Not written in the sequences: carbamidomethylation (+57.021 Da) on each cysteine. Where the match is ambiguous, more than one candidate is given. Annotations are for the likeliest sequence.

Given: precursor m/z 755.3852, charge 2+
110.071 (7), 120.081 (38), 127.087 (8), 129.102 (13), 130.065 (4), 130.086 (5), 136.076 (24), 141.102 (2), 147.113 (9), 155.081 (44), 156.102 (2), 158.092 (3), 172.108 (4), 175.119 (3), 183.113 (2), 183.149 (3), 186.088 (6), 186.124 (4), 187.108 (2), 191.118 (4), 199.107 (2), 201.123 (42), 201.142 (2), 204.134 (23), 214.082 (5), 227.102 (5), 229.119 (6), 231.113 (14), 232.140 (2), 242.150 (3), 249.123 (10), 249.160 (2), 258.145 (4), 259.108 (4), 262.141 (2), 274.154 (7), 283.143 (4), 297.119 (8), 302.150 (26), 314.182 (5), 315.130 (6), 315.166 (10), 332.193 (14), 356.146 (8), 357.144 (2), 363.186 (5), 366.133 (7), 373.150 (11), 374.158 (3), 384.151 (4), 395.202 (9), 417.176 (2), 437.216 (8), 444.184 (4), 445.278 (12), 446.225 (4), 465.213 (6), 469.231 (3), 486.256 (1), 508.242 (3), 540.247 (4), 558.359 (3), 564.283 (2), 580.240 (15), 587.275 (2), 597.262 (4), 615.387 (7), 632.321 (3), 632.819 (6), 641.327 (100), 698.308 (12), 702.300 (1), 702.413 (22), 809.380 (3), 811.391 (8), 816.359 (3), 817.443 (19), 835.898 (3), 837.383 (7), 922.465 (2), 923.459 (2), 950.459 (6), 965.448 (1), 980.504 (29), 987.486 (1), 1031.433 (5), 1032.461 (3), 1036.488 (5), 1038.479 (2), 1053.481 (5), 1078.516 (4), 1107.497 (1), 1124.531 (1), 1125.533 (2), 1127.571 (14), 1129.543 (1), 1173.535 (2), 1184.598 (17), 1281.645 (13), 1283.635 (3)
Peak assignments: y1 at 147.113; y2 at 204.134; y3 at 332.193; y4 at 445.278; y5 at 558.359; y6 at 615.387; y7 at 702.413; y8 at 817.443; y9 at 980.504; y10 at 1127.571; y10++ at 564.283; y11 at 1184.598; y12 at 1281.645; y12++ at 641.327; b2 at 229.119; y1-H2O at 129.102; y1-NH3 at 130.086; y2-H2O at 186.124; y2-NH3 at 187.108; y3-H2O at 314.182; y3-NH3 at 315.166; y12-H2O++ at 632.321; y12-NH3++ at 632.819; a2 at 201.123; internal PG-CO at 127.087; internal PG at 155.081; internal QG-CO at 158.092; internal QG at 186.088; internal LQ at 242.150; internal SGL at 258.145; internal PGF at 302.150; internal PGFY at 465.213; internal PGFYD at 580.240; imm F at 120.081; imm Y at 136.076
Matches:
  DIPGFYDSGLLQGK [99%]
Modifications: none | Chemical formula: C69H104N16O22 | Theoretical neutral mass: 1508.7511 Da | Error: +3.1 ppm | Explained intensity: 68% | Protein's organism: Homo sapiens | Order not fixed by the main ion series: D1-I2

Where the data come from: This one is from Homo sapiens. Conditions of this sample: material: peripheral blood mononuclear cell nuclear extract; treatment: none (nuclear proteome); extract: nuclear extract, FASP digest; method: label-free, UPS2 spike-in. Fragmentation was carried out by HCD.